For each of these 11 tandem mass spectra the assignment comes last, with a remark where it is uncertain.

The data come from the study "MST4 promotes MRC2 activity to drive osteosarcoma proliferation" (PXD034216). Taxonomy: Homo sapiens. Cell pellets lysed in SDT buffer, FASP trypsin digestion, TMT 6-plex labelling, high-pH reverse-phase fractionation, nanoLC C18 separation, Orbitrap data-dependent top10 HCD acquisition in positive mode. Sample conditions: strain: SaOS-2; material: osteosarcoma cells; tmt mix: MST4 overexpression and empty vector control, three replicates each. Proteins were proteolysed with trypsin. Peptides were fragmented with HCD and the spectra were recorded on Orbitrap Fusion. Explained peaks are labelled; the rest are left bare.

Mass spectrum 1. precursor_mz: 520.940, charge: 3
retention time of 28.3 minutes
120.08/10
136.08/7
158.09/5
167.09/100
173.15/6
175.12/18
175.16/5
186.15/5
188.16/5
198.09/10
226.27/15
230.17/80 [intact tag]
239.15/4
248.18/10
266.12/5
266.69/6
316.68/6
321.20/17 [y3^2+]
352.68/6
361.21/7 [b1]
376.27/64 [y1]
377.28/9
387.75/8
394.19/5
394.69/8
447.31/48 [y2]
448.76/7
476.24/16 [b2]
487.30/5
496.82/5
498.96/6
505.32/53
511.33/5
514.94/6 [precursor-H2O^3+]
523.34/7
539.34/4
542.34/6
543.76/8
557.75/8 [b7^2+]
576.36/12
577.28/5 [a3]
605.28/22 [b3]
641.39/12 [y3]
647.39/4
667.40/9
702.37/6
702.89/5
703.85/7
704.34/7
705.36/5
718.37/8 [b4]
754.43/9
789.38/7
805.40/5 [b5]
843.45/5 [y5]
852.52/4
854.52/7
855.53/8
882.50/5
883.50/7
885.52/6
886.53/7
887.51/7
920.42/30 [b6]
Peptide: (tmt)-MDEISDH(cam)AK(tmt) [90%]
Bonds covered: 8 of 8; Neutral mass: 1559.798 Da

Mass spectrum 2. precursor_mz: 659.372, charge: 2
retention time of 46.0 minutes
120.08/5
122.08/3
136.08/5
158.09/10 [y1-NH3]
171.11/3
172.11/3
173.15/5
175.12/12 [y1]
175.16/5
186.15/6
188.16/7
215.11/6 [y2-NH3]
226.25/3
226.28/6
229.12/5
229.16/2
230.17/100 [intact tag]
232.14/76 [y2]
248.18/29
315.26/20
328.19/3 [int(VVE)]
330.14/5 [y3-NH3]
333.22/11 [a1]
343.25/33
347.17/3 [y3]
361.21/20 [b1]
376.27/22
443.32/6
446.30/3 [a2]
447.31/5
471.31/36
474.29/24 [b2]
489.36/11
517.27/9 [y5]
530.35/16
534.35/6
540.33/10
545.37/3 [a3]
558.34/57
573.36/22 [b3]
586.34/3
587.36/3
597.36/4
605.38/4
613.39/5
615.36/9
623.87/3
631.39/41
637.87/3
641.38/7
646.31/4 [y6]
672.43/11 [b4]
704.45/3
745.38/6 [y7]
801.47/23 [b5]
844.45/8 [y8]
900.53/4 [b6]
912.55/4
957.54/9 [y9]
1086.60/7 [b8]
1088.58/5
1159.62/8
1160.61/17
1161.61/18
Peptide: (tmt)-MLVVEVAN(deam)GR [99%]
Bonds covered: 9 of 9; Neutral mass: 1316.729 Da

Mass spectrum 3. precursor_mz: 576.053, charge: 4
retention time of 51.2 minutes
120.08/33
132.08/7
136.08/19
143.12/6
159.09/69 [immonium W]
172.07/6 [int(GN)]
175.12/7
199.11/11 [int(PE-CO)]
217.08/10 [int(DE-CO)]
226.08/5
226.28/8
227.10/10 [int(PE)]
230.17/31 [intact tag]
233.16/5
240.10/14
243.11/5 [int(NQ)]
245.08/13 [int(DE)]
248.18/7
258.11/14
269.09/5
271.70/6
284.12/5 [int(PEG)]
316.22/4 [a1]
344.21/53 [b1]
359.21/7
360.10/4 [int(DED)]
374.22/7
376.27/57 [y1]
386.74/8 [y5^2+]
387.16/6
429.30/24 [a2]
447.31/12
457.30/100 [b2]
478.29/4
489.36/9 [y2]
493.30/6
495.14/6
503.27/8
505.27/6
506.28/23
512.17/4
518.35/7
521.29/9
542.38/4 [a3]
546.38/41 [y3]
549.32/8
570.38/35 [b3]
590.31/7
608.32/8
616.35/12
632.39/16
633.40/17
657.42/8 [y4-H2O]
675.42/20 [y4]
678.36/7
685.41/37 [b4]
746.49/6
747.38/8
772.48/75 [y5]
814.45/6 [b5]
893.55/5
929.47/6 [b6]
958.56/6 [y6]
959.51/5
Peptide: (tmt)-NLIDEDGNNQWPEGLK(tmt) at M+1 [98%]
Bonds covered: 12 of 15; Neutral mass: 2300.183 Da (M+1 peak)

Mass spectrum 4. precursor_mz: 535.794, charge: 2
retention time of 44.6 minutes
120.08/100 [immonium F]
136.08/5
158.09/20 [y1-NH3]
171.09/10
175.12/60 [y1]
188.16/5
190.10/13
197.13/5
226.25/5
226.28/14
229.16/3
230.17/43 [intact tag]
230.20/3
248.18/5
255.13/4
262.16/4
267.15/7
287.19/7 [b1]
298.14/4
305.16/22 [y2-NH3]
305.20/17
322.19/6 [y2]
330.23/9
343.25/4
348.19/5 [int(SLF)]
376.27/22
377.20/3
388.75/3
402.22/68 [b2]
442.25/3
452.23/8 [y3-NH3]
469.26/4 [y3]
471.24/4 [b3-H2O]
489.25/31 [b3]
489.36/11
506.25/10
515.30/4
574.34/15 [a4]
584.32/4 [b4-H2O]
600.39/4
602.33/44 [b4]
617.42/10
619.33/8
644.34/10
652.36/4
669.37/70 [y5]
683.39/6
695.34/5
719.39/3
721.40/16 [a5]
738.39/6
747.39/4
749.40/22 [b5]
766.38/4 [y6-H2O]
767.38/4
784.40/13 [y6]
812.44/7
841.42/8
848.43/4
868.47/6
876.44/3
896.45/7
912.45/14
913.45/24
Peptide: (tmt)-GN(deam)SLFFR [99%]
Bonds covered: 6 of 6; Neutral mass: 1069.573 Da

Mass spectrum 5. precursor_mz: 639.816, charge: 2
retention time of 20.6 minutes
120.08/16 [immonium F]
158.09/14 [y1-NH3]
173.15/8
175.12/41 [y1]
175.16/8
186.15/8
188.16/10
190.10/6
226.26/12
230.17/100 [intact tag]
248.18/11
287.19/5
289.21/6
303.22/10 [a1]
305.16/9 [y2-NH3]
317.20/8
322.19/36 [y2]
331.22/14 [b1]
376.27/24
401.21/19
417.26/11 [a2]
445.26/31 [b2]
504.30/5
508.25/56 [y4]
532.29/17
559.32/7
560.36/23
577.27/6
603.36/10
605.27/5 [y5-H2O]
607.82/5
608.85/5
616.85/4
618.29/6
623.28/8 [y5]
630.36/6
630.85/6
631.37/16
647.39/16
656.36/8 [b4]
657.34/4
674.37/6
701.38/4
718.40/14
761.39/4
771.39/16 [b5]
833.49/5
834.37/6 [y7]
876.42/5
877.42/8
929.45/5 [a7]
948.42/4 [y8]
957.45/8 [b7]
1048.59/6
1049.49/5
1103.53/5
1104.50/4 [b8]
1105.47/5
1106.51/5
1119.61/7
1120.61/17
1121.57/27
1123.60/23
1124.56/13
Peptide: (tmt)-TNPNN(deam)GEFR [98%]
Bonds covered: 6 of 8; Neutral mass: 1277.617 Da

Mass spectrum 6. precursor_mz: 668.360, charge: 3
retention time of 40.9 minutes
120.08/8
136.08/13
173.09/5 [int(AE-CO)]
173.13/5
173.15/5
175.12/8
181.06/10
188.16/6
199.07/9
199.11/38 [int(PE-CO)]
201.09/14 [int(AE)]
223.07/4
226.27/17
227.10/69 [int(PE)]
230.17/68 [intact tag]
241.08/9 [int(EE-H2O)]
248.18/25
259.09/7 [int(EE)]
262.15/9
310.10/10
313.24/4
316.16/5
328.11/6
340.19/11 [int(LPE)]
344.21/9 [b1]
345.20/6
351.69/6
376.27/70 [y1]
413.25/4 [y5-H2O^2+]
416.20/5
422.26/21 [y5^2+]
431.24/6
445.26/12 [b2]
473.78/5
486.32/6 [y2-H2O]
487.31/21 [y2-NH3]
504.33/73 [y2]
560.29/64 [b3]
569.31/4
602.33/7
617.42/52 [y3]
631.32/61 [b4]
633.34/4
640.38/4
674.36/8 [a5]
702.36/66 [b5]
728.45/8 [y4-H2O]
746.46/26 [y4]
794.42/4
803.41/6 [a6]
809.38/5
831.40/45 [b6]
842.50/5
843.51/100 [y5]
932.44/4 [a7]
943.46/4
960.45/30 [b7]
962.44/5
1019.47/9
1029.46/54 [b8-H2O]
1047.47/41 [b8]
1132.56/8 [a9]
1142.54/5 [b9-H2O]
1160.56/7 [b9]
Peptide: (tmt)-NTN(deam)AAEESLPEIQK(tmt) [90%] / (tmt)-N(deam)TNAAEESLPEIQK(tmt) [10%]
Bonds covered: 13 of 13; Neutral mass: 2002.058 Da

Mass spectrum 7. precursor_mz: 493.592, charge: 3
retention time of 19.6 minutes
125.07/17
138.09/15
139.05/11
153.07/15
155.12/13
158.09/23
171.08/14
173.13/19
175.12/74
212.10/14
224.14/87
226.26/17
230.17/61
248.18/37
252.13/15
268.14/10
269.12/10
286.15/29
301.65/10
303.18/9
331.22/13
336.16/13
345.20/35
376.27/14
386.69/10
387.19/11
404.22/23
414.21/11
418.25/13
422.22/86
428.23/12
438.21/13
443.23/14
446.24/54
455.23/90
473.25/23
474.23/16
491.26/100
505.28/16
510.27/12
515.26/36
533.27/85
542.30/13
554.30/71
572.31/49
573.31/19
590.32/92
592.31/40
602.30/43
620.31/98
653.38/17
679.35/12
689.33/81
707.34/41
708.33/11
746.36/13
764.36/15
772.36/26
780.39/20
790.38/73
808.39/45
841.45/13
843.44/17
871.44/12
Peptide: unidentified
Neutral mass: 1477.754 Da

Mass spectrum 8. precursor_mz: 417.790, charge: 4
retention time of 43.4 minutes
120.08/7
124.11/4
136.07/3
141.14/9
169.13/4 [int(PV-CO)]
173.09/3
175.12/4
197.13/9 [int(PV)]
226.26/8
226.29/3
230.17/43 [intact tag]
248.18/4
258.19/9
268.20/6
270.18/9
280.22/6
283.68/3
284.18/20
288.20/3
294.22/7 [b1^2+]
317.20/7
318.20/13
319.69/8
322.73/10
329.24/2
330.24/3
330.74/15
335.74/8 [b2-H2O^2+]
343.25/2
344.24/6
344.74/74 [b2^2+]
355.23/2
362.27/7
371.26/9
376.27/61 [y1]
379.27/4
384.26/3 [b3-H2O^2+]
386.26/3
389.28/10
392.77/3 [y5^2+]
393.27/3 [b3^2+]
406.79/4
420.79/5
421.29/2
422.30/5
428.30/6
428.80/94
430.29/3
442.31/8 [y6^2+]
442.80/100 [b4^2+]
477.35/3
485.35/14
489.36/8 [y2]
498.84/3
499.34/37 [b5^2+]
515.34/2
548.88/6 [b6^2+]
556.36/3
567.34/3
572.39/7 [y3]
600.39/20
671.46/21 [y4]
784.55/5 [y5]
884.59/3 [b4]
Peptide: (tmt)-K(tmt)TPVIVT(-h2o)LK(tmt) [90%]
Bonds covered: 8 of 8; Neutral mass: 1667.131 Da

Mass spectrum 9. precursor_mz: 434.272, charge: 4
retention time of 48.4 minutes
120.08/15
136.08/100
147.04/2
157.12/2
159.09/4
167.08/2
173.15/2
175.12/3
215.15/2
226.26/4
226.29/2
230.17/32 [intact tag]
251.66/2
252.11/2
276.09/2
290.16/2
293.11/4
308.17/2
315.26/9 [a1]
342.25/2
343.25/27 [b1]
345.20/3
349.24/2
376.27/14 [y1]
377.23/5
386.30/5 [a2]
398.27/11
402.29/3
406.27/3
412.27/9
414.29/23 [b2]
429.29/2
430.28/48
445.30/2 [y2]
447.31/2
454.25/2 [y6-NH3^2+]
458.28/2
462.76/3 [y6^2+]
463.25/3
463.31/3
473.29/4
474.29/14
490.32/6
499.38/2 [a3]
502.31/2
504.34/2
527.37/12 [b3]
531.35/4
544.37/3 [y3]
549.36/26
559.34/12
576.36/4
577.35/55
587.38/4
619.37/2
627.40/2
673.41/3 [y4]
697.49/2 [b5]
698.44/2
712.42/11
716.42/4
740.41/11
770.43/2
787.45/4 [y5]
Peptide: (tmt)-LAILGIHNEVS(-h2o)K(tmt) [50%] / (tmt)-LAILGIHNE(-h2o)VSK(tmt) [30%]
Neutral mass: 1733.059 Da

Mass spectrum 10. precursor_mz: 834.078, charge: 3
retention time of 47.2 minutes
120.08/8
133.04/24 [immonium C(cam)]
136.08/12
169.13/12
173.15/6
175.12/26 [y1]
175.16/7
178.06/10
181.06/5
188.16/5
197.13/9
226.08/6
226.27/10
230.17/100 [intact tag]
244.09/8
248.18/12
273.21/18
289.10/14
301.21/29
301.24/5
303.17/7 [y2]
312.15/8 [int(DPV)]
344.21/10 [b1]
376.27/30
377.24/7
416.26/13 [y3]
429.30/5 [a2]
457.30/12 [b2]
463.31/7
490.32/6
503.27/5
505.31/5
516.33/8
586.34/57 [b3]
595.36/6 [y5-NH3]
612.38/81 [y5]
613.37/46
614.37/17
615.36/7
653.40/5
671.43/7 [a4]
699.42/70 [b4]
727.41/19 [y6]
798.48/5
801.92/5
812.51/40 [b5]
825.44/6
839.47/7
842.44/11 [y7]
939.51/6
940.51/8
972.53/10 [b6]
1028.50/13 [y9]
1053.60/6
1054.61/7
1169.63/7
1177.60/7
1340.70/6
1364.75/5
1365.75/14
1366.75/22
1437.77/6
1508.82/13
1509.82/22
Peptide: (tmt)-NIELIC(cam)QENEGEN(deam)DPVLQR [99%]
Bonds covered: 13 of 18; Neutral mass: 2499.212 Da

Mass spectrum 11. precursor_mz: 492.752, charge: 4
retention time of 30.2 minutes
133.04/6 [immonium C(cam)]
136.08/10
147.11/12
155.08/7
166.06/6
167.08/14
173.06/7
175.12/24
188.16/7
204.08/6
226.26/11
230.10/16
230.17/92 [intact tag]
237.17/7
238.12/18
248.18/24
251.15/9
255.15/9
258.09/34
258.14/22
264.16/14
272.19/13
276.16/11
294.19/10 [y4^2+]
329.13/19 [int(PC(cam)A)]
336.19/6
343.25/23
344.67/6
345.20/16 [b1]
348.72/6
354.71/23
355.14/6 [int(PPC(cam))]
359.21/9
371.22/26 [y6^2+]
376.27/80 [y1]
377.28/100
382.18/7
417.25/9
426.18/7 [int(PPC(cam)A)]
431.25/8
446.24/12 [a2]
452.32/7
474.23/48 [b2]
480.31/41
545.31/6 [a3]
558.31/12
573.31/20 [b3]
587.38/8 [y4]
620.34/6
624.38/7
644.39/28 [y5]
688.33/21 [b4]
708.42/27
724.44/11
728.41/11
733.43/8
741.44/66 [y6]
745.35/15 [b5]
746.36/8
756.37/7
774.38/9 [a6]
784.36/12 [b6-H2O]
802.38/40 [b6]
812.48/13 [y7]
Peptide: (tmt)-DEVDGGPPC(cam)APGGT(-h2o)AK(tmt) [85%]
Bonds covered: 11 of 15; Neutral mass: 1966.979 Da